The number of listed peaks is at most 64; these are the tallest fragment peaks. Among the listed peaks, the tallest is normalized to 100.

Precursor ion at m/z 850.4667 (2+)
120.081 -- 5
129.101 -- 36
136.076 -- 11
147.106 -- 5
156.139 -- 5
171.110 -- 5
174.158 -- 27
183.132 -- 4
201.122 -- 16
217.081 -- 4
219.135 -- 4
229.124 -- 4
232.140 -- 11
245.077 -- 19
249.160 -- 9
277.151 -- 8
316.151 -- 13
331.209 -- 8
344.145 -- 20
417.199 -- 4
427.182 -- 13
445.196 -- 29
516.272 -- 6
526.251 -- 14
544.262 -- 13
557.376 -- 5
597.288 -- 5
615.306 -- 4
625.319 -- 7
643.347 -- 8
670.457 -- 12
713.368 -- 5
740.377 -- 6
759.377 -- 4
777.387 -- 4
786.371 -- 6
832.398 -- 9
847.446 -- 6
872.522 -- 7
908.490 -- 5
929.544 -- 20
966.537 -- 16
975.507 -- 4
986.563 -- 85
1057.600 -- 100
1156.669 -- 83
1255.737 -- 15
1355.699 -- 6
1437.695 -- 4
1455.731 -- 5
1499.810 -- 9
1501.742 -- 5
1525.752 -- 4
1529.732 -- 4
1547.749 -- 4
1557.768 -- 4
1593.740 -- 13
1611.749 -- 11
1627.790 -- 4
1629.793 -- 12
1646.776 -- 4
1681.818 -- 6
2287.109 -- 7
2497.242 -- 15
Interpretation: TVDEVVAGGSDIIIVGR (confidence 0.99)
Chemical formula: C73H126N20O26
Calculated mass: 1698.9152 Da
Neutral mass: 1698.919 Da
Fragment assignments:
232.140  y(2)
331.209  y(3)
557.376  y(5)
670.457  y(6)
872.522  y(8)
929.544  y(9)
986.563  y(10)
1057.600  y(11)
1156.669  y(12)
1255.737  y(13)
1499.810  y(15)
201.122  b(2)
316.151  b(3)
445.196  b(4)
544.262  b(5)
427.182  b(4)-H2O
526.251  b(5)-H2O
625.319  b(6)-H2O
417.199  a(4)
217.081  int DE-CO
245.077  int DE
344.145  int VDE

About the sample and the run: The digest was prepared with trypsin.